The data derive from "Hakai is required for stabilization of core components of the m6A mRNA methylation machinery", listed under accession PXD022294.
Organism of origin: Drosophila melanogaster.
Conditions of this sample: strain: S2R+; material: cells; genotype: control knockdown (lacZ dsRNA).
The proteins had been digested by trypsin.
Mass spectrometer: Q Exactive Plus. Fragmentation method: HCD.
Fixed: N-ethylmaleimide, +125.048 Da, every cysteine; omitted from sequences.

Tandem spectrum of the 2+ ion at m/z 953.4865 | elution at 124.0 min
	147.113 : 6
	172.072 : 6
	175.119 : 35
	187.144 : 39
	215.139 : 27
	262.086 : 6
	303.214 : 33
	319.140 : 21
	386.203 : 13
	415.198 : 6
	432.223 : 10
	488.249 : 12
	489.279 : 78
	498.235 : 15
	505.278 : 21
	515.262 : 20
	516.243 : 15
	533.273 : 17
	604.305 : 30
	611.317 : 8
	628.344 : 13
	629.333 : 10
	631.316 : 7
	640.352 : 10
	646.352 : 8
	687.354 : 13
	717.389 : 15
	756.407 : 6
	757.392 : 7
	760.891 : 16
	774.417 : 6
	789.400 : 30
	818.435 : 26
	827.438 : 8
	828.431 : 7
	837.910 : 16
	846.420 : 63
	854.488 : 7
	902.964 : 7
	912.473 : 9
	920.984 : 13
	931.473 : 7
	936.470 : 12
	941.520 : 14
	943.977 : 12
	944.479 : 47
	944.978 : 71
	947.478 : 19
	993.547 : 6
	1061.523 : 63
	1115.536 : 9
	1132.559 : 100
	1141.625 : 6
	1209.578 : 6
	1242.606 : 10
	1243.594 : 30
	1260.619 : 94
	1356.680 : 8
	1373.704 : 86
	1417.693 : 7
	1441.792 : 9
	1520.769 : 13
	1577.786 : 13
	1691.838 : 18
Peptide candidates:
- TLNGFLQANETIDGEKR (99%)
PTMs: none
Molecular formula: C81H132N24O29
Mass error: -0.4 ppm
Explained intensity: 88%
Bonds covered: 15 of 16
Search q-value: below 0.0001
From protein: Importin-9 (Ipo9, Q9VGP4)
Position in protein: 531-547
Taxon: Drosophila melanogaster
Observed mass: 1904.958 Da
Marked peaks: 172.072 [int NG], 175.119 [y1], 187.144 [a2], 215.139 [b2], 303.214 [y2], 319.140 [int NGF], 386.203 [b4], 432.223 [int LNGF], 489.279 [y4], 505.278 [a5], 515.262 [b5-H2O], 516.243 [b5-NH3], 533.273 [b5], 604.305 [y5], 628.344 [b6-H2O], 629.333 [b6-NH3], 646.352 [b6], 687.354 [y12++], 717.389 [y6], 756.407 [b7-H2O], 757.392 [b7-NH3], 760.891 [y13++], 774.417 [b7], 789.400 [y14++], 818.435 [y7], 827.438 [b8-H2O], 828.431 [b8-NH3], 837.910 [y15-NH3++], 846.420 [y15++], 902.964 [y16++], 944.479 [p-H2O++], 944.978 [p-NH3++], 947.478 [y8], 1061.523 [y9], 1115.536 [y10-NH3], 1132.559 [y10], 1242.606 [y11-H2O], 1243.594 [y11-NH3], 1260.619 [y11], 1356.680 [y12-NH3], 1373.704 [y12], 1417.693 [b13], 1520.769 [y13], 1577.786 [y14], 1691.838 [y15]